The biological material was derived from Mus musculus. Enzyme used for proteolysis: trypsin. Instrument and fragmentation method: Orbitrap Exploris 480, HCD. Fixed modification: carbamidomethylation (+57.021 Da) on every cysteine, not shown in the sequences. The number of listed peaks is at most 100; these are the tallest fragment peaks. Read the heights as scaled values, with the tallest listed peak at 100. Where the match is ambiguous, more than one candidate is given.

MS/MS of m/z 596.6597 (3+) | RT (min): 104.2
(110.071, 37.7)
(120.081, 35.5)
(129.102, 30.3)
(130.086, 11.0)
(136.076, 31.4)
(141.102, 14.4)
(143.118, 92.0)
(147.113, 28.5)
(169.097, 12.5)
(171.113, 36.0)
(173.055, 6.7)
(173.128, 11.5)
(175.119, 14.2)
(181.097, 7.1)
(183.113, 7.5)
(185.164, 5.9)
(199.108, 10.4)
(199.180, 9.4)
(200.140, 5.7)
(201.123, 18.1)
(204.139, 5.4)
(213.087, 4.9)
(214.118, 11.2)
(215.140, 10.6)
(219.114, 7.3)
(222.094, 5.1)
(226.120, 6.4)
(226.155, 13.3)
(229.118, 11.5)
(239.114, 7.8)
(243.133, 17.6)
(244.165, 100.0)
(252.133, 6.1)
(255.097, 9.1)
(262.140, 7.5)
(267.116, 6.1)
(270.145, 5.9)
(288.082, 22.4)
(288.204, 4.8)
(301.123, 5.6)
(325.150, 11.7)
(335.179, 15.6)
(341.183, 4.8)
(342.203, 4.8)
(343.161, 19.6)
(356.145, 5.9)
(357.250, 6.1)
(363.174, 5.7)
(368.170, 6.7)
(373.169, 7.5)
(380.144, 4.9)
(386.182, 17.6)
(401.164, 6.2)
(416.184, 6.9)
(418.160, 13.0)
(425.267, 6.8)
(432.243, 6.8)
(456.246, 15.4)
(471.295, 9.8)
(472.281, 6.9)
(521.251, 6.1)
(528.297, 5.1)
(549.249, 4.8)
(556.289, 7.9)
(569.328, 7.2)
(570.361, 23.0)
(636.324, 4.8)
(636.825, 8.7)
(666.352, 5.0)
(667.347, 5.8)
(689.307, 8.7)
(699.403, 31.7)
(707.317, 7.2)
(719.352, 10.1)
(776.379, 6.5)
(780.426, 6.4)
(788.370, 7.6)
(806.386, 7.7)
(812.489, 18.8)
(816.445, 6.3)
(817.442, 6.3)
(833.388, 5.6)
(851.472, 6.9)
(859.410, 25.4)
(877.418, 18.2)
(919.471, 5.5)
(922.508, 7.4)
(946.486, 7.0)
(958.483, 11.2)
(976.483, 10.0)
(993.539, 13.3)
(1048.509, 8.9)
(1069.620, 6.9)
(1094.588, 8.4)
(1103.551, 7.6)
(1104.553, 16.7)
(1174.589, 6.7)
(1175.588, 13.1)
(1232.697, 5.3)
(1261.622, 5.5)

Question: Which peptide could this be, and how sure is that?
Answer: AVFTHYGTVLEVNIPK 0.99

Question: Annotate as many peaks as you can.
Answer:
110.071: immonium H
120.081: immonium F
129.102: y1-18
130.086: y1-17
136.076: immonium Y
143.118: a2
147.113: y1
171.113: b2
173.128: internal TV-28
183.113: internal TV-18
201.123: internal TV
214.118: internal VN
215.140: internal LE-28
226.155: y2-18
229.118: internal EV
239.114: internal TH
243.133: internal LE
244.165: y2
325.150: internal EVN-18
342.203: internal VLE
343.161: internal EVN
357.250: y3
368.170: internal FTH-18
386.182: internal FTH
456.246: internal LEVN
471.295: y4
528.297: a5
549.249: internal FTHY
556.289: b5
570.361: y5
699.403: y6
719.352: b6
776.379: b7
812.489: y7
859.410: b8-18
877.418: b8
958.483: b9-18
976.483: b9
1069.620: y10
1232.697: y11
Looks chimeric with: GDDLLPAGTEDYIHIR (3+, m/z 595.63): b2 173.055, y1 175.119, b3 288.082, y2 288.204, b4 401.164, y9 1103.551, y10 1174.589